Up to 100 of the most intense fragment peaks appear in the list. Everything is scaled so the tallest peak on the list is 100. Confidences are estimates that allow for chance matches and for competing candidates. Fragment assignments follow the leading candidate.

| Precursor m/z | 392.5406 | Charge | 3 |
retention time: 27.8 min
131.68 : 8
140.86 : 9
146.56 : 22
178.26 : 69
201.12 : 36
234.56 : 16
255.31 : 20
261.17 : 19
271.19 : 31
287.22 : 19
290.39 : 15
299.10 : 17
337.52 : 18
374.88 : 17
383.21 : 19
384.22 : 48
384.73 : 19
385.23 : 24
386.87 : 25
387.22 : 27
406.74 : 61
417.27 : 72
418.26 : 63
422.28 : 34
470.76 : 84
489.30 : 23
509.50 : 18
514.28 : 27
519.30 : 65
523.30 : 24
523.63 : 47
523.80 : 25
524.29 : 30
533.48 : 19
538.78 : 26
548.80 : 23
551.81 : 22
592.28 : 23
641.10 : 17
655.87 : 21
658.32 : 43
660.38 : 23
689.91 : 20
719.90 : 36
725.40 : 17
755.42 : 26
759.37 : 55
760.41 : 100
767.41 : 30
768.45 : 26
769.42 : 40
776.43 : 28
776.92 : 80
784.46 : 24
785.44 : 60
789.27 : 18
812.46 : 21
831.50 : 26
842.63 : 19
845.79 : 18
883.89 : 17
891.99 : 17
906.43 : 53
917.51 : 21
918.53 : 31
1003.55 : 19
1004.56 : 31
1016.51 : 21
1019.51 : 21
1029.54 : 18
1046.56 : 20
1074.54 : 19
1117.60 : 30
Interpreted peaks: y8 = 1019.51; z5 = 658.32; z6 = 759.37; z7 = 906.43; c2 = 271.19; c3 = 418.26; c4 = 519.30; c6 = 812.46; c6^2 = 406.74; c7^2 = 470.76; c8^2 = 514.28; b3-H2O = 383.21
Top hit: RPFTRHQSF [secure, 99%]
Mods: none
Formula: C53H78N18O13
Theoretical neutral mass: 1174.5996 Da
Precursor error: +0.3 ppm
Intensity explained: 24%
Cleavages seen: 7 of 8
From protein: Protein XNDC1N (XNDC1N, Q6ZNB5)
Protein positions: 135-143
Order not fixed by the main ion series: R5-H6

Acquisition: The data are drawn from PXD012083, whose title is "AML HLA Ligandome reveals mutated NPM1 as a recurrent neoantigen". Derived from Homo sapiens. Sample conditions: clinical group: acute myeloid leukemia; extract: HLA-bound peptides (immunoprecipitation). Undigested sample; no protease applied. The technique used to fragment the peptides was EThcD.